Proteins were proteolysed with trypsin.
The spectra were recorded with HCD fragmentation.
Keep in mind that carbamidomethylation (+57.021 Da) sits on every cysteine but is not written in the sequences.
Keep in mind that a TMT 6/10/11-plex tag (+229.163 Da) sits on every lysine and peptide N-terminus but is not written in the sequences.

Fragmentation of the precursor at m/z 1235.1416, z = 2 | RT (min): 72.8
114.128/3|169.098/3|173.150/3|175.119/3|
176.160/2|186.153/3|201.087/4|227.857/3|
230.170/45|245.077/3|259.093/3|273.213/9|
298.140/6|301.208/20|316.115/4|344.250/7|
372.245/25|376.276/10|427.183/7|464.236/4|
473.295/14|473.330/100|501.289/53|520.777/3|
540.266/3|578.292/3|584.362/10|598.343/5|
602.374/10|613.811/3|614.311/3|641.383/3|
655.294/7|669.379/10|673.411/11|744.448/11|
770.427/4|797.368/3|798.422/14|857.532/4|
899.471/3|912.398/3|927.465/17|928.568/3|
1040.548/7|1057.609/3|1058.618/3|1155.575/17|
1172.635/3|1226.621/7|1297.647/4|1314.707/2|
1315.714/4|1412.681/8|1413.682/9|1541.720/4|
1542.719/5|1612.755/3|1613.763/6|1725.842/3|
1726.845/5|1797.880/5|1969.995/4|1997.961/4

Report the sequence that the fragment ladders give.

Charge 2+ and m/z 1235.1416 put the neutral mass of the precursor at 2468.269 Da.

From a start of water plus a proton (19.018), the y ions read from the C-terminal end:
y1 376.276: +357.258 = K(+229.16)
y2 473.330: +97.054 = P
y3 602.374: +129.044 = E
y4 673.411: +71.037 = A
y5 744.448: +71.037 = A
y6 857.532: +113.084 = L/I
y7 928.568: +71.036 = A
y8 1057.609: +129.041 = E
y9 1172.635: +115.026 = D
y11 1314.707: +142.072 = a gap consistent with A + A
MH+ minus the last y ion: 1154.57 = a gap (residues unknown)

Here is the b series, read from the N-terminus and starting from a proton (1.007):
b1 301.208: +300.201 = A with the terminal +229.16
b2 372.245: +71.037 = A
b3 501.289: +129.044 = E
b4 598.343: +97.054 = P
b5 669.379: +71.036 = A
b6 798.422: +129.043 = E
b7 927.465: +129.043 = E
b8 1040.548: +113.083 = L/I
b9 1155.575: +115.027 = D
b10 1226.621: +71.046 = A
b11 1297.647: +71.026 = A
b12 1412.681: +115.034 = D
b13 1541.720: +129.039 = E
b14 1612.755: +71.035 = A
b15 1725.842: +113.087 = L/I

matched_peptide = AAEPAEELDAADEALAAEPK; calculated_mass = 2468.269 Da. Telling L from I takes more than these masses.

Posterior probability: 99%
Fragment assignments: 376.276 = y1, 473.330 = y2, 602.374 = y3, 673.411 = y4, 744.448 = y5, 857.532 = y6, 928.568 = y7, 1057.609 = y8, 1172.635 = y9, 1314.707 = y11, 301.208 = b1, 372.245 = b2, 501.289 = b3, 598.343 = b4, 669.379 = b5, 798.422 = b6, 927.465 = b7, 1040.548 = b8, 1155.575 = b9, 1226.621 = b10, 1297.647 = b11, 1412.681 = b12, 1541.720 = b13, 1612.755 = b14, 1725.842 = b15, 584.362 = y3-H2O, 273.213 = a1, 344.250 = a2, 473.295 = a3, 641.383 = a5, 770.427 = a6, 899.471 = a7, 169.098 = int PA, 201.087 = int AE, 245.077 = int DE, 259.093 = int EE, 298.140 = int AEP, 316.115 = int ADE, 427.183 = int EPAE, 540.266 = int PAEEL, 655.294 = int PAEELD, 230.170 = cleaved tag, 1058.618 = y8 iso1, 1413.682 = b12 iso1, 1542.719 = b13 iso1, 1613.763 = b14 iso1, 1726.845 = b15 iso1